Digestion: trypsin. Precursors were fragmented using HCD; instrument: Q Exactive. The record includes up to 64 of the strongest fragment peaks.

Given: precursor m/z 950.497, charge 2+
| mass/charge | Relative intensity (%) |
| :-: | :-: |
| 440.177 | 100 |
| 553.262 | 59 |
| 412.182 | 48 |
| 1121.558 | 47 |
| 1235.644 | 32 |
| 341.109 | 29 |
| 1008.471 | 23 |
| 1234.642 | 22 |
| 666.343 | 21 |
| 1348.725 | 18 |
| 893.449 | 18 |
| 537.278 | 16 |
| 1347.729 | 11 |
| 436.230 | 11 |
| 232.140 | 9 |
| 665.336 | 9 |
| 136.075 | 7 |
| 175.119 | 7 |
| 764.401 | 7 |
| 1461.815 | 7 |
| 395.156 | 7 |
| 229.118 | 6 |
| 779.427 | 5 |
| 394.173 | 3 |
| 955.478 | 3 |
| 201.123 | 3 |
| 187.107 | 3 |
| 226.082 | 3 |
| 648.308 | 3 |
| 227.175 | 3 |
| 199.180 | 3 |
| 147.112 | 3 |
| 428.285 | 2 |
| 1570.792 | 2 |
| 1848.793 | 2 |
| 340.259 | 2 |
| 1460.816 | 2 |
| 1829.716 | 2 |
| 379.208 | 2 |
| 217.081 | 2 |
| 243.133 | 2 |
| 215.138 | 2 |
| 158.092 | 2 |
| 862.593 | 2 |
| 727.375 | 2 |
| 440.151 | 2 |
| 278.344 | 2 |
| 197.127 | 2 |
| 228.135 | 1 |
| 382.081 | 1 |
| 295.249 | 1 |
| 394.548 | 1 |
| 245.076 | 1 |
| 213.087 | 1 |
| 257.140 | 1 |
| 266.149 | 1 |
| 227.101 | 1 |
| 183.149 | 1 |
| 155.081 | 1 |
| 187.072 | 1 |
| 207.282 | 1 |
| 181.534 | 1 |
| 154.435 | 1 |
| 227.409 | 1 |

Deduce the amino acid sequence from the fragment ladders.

The neutral mass calculated from the precursor m/z 950.497 and charge 2+ is 1898.979 Da.

y series, read from the C-terminus, starting from water plus a proton (19.018):
y1 175.119: +156.101 = R
y2 232.140: +57.021 = G
y3 379.208: +147.068 = F
y4 436.230: +57.022 = G
y5 537.278: +101.048 = T
y6 665.336: +128.058 = Q
y7 764.401: +99.065 = V
y8 893.449: +129.048 = E
y9 1008.471: +115.022 = D
y10 1121.558: +113.087 = L/I
y11 1234.642: +113.084 = L/I
y12 1347.729: +113.087 = L/I
y13 1460.816: +113.087 = L/I
MH+ - last y ion: 439.17 = an unassigned stretch

For the b series, read from the N-terminus and start from a proton (1.007):
b? 226.082: +225.075 = an unassigned stretch
b? 341.109: +115.027 = D
b? 440.177: +99.068 = V
b? 553.262: +113.085 = L/I
b? 666.343: +113.081 = L/I
b? 779.427: +113.084 = L/I
b? 1235.644: +456.217 = an unassigned stretch

The steps fix {225.075}DVLLLLDEVQTGFGR, where a mass stands for residues that they leave open. I and L are not distinguished.

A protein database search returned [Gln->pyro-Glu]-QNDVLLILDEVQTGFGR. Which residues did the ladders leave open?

The gap of 225.075 is [Gln->pyro-Glu]-QN, calculated 225.075.
Its calculated mass is 1898.974 Da, and the precursor gives 1898.979.

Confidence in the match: 99%
Peaks accounted for:
158.092 y1-NH3
175.119 y1
199.180 int. LL-CO
201.123 int. LD-CO
217.081 int. DE-CO
226.082 b2
227.175 int. LL
228.135 int. VQ
229.118 int. LD
232.140 y2
245.076 int. DE
340.259 int. LLI
341.109 b3
379.208 y3
412.182 a4
436.230 y4
440.177 b4
537.278 y5
553.262 b5
648.308 y6-NH3
665.336 y6
666.343 b6
764.401 y7
779.427 b7
893.449 y8
1008.471 y9
1121.558 y10
1234.642 y11
1235.644 b11
1347.729 y12
1460.816 y13